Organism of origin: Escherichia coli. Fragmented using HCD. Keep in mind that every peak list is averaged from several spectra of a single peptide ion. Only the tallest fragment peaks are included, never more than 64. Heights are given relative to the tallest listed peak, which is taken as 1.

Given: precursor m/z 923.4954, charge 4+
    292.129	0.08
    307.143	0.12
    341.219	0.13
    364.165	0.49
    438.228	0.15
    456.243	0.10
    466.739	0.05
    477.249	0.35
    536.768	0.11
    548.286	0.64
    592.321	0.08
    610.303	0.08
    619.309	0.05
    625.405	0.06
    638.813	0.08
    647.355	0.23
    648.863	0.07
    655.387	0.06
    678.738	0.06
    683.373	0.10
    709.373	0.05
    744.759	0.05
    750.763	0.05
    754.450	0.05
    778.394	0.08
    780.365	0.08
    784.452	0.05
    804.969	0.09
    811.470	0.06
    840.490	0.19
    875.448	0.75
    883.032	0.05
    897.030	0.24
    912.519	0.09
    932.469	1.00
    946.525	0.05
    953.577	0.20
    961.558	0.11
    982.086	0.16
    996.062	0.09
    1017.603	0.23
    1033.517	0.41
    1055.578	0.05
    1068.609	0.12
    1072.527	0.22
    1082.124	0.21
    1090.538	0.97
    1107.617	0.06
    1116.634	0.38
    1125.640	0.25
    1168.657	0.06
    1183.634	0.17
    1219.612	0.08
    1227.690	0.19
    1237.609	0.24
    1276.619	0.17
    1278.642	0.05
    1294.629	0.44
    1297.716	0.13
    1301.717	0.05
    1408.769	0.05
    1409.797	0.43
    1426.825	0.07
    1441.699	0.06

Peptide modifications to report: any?
Yes. Modification list: carbamidomethylation on C36.

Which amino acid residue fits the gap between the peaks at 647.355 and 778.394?
Peak-to-peak difference 131.039; matches methionine (M), residue mass 131.040.

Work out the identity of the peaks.
y2 307.143 | y3 364.165 | y4 477.249 | y5 548.286 | y6 647.355 | y7 778.394 | y8 875.448 | y8++ 438.228 | y9 932.469 | y9++ 466.739 | y10 1033.517 | y11 1090.538 | y12 1237.609 | y12++ 619.309 | y13 1294.629 | y14 1441.699 | b3 341.219 | b4 456.243 | b7 683.373 | b8 811.470 | b9 912.519 | b11 1068.609 | b12 1183.634 | b12++ 592.321 | b13++ 648.863 | b14 1409.797 | b16++ 804.969 | b17++ 840.490 | b18++ 897.030 | b19++ 953.577 | b20++ 982.086 | b21++ 1017.603 | b21+++ 678.738 | b22++ 1082.124 | b23++ 1125.640 | b23+++ 750.763 | b25++ 1227.690 | b29++ 1408.769 | y11-H2O 1072.527 | y11-H2O++ 536.768 | y12-H2O++ 610.303 | y13-H2O 1276.619 | y13-H2O++ 638.813 | b23-H2O++ 1116.634 | a7 655.387 | internal SFG 292.129

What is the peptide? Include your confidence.
LQVDGGLKTGVDIIKAAILGAESFGFGTGPMVALGC[Carbamidomethyl]K
Certainty: very strong
Competing matches: n/a

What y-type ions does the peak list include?
y2, y3, y4, y5, y6, y7, y8, y9, y10, y11, y12, y13 and y14.

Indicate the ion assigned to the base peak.
The ion at m/z 932.469 is y9, corresponding to the last 9 residues (GPMVALGCK), charge 1+.